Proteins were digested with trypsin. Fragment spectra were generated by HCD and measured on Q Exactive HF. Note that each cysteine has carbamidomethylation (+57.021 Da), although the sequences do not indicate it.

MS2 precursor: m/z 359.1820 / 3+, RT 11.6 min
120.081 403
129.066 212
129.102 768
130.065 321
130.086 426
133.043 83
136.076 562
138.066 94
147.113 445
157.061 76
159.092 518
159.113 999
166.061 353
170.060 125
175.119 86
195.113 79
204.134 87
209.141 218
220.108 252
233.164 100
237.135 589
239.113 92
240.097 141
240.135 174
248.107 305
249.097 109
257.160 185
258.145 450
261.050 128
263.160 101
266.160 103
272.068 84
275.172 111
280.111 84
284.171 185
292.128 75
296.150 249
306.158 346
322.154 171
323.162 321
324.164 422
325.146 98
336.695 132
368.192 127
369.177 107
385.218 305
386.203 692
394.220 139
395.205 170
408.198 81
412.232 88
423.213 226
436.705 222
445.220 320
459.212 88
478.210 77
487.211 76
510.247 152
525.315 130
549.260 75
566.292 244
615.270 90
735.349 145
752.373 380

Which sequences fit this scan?
SVHWYQQK (very high, 99%)

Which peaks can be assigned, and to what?
159.113 (a2); 129.102 (y1-H2O); 386.203 (y3-NH3); 237.135 (int VH); 136.076 (Imm-Y); 159.092 (Imm-W); 258.145 (y2-NH3); 147.113 (y1); 130.086 (y1-NH3); 324.164 (b3); 752.373 (y5); 306.158 (b3-H2O); 445.220 (y6++); 385.218 (y3-H2O); 566.292 (y4); 423.213 (int VHW); 436.705 (y6-NH3++); 209.141 (int VH-CO); 257.160 (y2-H2O); 510.247 (b4); 735.349 (y5-NH3); 275.172 (y2); 615.270 (int HWYQ); 478.210 (int WYQ); 487.211 (int HWY); 292.128 (int YQ)

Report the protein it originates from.
Immunoglobulin lambda variable 3-21 (IGLV3-21, P80748), residues 50 to 57.